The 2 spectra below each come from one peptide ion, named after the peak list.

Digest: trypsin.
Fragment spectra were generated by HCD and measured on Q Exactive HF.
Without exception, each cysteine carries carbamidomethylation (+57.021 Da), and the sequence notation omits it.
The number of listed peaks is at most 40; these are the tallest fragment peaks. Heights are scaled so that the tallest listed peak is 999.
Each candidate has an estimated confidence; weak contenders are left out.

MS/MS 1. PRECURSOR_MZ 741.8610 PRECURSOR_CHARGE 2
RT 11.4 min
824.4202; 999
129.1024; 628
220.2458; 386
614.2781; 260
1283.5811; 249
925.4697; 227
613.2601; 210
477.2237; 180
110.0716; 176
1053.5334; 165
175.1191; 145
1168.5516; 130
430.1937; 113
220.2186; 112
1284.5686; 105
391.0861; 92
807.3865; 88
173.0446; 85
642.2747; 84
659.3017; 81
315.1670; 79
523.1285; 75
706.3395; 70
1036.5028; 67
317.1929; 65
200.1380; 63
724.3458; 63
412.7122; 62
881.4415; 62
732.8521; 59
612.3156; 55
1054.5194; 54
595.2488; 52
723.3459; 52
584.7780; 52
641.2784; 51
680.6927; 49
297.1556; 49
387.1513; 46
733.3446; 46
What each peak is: {"110.0716": "Imm-H", "175.1191": "y_1", "200.1380": "b_2", "297.1556": "b_3-H2O", "315.1670": "b_3", "317.1929": "y_3", "412.7122": "y_7(2+)", "430.1937": "b_4", "477.2237": "y_4", "584.7780": "y_10(2+)", "614.2781": "y_5", "642.2747": "b_6-NH3", "659.3017": "b_6", "706.3395": "y_12(2+)", "732.8521": "precursor-H2O(2+)", "733.3446": "precursor-NH3(2+)", "807.3865": "y_7-NH3", "824.4202": "y_7", "925.4697": "y_8", "1036.5028": "y_9-NH3", "1053.5334": "y_9", "1168.5516": "y_10", "1283.5811": "y_11"}
First choice: AKDDQTPLHCAAR - high

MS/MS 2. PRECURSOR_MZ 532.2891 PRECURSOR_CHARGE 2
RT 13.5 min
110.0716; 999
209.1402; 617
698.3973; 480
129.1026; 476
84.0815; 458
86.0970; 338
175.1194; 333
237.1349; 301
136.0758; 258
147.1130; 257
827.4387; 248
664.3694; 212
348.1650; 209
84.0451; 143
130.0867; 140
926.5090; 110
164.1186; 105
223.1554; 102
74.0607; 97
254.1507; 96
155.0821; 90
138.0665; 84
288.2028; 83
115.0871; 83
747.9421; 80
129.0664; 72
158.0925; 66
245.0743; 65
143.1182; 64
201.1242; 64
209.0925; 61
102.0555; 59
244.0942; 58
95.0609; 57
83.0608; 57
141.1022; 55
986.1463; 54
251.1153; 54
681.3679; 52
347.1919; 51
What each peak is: {"84.0451": "Imm-E-H2O", "86.0970": "Imm-L/I", "102.0555": "Imm-E", "110.0716": "Imm-H", "155.0821": "int PG", "158.0925": "y_1-NH3", "175.1194": "y_1", "209.1402": "a_2", "237.1349": "b_2", "288.2028": "y_2", "348.1650": "b_3-H2O", "681.3679": "y_7-NH3", "698.3973": "y_7", "827.4387": "y_8", "926.5090": "y_9"}
First choice: HVEPGNAAIR - fairly high